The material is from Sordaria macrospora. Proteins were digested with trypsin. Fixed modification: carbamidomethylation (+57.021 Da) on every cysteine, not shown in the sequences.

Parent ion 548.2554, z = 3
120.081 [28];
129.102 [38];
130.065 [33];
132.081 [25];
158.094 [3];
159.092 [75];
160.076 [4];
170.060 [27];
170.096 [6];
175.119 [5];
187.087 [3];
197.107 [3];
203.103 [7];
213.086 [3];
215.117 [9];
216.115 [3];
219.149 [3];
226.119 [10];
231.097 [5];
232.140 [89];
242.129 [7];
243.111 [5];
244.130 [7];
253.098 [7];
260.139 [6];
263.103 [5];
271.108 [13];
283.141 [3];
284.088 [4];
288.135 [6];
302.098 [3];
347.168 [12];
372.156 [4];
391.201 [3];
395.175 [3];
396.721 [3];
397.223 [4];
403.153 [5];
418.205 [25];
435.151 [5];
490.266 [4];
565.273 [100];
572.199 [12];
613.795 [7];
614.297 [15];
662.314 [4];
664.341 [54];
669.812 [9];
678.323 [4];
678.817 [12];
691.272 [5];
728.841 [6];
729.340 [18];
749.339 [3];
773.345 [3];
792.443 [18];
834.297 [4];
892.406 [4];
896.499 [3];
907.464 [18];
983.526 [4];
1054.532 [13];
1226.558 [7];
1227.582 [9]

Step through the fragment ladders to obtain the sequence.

Precursor at m/z 548.2554 and 3+, hence neutral mass 1641.744 Da.

From the C-terminus, the y series, with water plus one proton (19.018) as its origin:
y1 175.119: +156.101 = R
y2 232.140: +57.021 = G
y3 347.168: +115.028 = D
y4 418.205: +71.037 = A
y5 565.273: +147.068 = F
y6 664.341: +99.068 = V
y7 792.443: +128.102 = K
y8 907.464: +115.021 = D
y9 1054.532: +147.068 = F
The gap from the last y ion to the whole peptide (MH+) is 588.22, which corresponds to a gap, not read here

Reading, N- to C-terminus: <588.22>FDKVFADGR (unresolved stretches are given as masses).

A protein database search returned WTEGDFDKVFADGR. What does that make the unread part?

- WTEGD: calculated 588.218, observed 588.22
Whole peptide: calculated 1641.742 Da, measured 1641.744.

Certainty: 0.99
Identified fragments:
565.273,y5
232.140,y2
159.092,imm(W)
664.341,y6
120.081,imm(F)
418.205,y4
792.443,y7
907.464,y8
1054.532,y9
347.168,y3
215.117,y2-NH3
203.103,internal TE-CO
244.130,internal DK
613.795,y11++
260.139,a2
728.841,y13++
288.135,b2
231.097,internal TE
175.119,y1
435.151,internal GDFD
263.103,internal DF
490.266,internal FDKV
284.088,internal EGD-H2O
302.098,internal EGD
283.141,y5++
396.721,y7++
158.094,y1-NH3
213.086,internal TE-H2O
391.201,internal FDK